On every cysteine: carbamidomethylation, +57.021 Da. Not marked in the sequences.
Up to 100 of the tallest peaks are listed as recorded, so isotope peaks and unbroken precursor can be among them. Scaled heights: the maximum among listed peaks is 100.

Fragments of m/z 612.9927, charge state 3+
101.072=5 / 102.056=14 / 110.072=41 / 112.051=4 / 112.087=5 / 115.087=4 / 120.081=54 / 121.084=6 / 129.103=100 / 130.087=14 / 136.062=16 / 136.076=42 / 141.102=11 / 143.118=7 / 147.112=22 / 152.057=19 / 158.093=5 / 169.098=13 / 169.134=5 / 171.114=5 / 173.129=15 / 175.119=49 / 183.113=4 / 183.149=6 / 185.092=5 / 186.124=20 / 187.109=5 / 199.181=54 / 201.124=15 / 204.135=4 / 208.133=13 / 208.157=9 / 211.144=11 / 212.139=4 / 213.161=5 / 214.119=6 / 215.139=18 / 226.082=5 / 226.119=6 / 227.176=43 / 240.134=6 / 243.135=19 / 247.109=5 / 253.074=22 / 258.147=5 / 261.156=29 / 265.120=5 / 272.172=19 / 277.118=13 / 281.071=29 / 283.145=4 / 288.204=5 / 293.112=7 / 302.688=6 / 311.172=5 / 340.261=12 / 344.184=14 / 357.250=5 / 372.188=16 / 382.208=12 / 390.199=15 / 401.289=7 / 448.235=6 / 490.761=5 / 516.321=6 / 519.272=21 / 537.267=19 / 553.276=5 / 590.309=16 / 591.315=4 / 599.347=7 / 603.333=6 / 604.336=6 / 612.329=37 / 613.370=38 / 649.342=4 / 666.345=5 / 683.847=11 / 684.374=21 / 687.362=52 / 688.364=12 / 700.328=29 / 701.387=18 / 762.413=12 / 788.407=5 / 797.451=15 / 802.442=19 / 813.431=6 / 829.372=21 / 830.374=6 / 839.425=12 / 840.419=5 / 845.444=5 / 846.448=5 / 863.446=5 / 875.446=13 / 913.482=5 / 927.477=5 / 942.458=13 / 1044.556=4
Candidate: KTLAGGAYTVSTPAAAAMR
Confidence: 0.99
Other possibilities: nothing close
Modified residues: none
Chemical formula: C79H133N23O25S
Intensity explained: 22%
Bonds covered: 10 of 18
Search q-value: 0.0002
Precursor neutral mass: 1835.956 Da
Order not fixed by the main ion series: K1-G5, G6-A7, T9-V10, A16-M18
Ion assignments:
mz,ion
175.119,y(1) +R
448.235,y(4) +AAM
519.272,y(5) +A
590.309,y(6) +A
687.362,y(7) +P
344.184,y(7)^2+
788.407,y(8) +T
875.446,y(9) +S
683.847,y(14)^2+
599.347,b(7)
762.413,b(8) +Y
158.093,y(1)-NH3
212.139,b(2)-H2O
845.444,b(9)-H2O
214.119,int(AAA)
240.134,int(PAA)
311.172,int(PAAA)
382.208,int(PAAAA)
112.087,imm(R-NH3)
136.076,imm(Y)
591.315,y(6) iso1
688.364,y(7) iso1
846.448,b(9)-H2O iso1

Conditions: The sample analysed here came from Neurospora crassa. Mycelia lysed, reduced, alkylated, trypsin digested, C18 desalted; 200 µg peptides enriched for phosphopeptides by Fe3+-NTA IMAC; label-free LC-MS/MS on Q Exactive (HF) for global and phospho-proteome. Proteins were proteolysed with trypsin.